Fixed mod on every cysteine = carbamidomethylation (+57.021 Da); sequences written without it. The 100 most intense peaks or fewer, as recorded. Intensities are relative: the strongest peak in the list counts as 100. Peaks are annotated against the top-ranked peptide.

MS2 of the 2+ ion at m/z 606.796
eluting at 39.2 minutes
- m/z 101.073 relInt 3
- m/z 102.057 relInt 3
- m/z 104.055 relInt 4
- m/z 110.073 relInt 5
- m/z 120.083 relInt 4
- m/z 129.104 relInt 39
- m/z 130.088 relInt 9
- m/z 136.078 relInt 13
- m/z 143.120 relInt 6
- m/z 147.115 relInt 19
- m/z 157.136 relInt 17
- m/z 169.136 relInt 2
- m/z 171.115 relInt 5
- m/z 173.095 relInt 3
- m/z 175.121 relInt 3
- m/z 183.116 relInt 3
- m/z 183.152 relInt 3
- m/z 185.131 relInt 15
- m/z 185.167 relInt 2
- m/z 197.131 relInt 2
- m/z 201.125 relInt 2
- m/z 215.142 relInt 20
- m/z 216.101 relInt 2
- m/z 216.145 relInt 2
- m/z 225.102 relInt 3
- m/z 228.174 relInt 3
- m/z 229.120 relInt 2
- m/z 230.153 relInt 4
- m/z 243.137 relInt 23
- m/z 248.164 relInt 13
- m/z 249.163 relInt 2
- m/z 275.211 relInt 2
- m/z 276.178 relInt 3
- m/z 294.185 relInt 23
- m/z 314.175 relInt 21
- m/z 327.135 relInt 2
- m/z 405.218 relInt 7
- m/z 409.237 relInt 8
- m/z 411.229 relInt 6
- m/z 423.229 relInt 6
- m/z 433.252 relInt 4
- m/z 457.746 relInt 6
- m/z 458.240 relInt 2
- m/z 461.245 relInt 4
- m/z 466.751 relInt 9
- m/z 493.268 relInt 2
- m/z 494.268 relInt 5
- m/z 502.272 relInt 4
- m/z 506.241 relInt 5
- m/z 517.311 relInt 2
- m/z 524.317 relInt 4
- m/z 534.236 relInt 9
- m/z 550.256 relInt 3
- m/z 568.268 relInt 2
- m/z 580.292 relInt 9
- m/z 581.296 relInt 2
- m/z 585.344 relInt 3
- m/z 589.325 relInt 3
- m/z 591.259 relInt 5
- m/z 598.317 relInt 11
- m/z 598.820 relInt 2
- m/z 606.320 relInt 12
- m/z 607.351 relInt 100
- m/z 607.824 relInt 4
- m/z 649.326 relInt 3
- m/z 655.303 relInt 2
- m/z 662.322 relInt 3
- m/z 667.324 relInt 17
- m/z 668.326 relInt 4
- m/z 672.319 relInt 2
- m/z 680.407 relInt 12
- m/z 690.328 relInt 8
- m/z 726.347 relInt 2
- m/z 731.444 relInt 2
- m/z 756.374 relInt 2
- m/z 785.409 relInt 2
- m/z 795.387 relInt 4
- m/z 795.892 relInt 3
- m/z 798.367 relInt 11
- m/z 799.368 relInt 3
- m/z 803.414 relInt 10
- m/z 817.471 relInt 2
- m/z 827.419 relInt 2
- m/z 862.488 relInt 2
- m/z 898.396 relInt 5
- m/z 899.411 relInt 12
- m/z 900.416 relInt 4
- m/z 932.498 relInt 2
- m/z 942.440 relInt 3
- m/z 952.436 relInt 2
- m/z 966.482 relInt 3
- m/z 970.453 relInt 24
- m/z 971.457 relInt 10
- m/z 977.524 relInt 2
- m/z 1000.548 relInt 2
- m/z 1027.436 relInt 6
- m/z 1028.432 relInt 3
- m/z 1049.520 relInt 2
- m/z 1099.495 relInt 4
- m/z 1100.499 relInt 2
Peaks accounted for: 102.057 = Imm-E, 104.055 = Imm-M, 120.083 = Imm-F, 175.121 = y1, 215.142 = a2, 216.145 = a2 isotope, 243.137 = b2, 314.175 = b3, 506.241 = y4-NH3, 550.256 = y10++, 580.292 = y5, 581.296 = y5 isotope, 662.322 = a7, 667.324 = y6, 668.326 = y6 isotope, 690.328 = b7, 798.367 = y7, 799.368 = y7 isotope, 899.411 = y8, 900.416 = y8 isotope, 952.436 = y9-H2O, 970.453 = y9, 971.457 = y9 isotope, 1099.495 = y10, 1100.499 = y10 isotope
Likeliest peptide: IEATMSGFNSR
Posterior probability: 0.99
Mods: none | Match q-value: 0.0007 | Neutral mass: 1211.577 Da

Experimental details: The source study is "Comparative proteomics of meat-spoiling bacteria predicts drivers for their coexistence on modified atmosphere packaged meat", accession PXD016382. The sample: material: bacterial cells; medium: meat simulation medium; time: exponential growth phase. Digest: trypsin. Mass spectrometer: Q Exactive HF-X. Fragmentation method: HCD.